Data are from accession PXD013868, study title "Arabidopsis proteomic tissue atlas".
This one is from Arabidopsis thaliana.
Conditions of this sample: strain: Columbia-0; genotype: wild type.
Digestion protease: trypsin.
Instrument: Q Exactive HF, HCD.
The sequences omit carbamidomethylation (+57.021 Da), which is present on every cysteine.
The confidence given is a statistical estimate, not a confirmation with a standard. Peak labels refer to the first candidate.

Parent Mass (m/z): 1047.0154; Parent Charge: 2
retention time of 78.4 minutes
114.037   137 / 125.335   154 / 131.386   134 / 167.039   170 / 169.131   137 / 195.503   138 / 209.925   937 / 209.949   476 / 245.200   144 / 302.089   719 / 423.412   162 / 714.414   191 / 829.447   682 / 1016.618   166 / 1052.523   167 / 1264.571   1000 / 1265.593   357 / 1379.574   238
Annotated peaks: 1264.571 [y10], 714.414 [b6], 829.447 [b7]
Best hit: KLEMLVDPDLQTNYEER
Posterior probability: 60%
Measured neutral mass: 2092.016 Da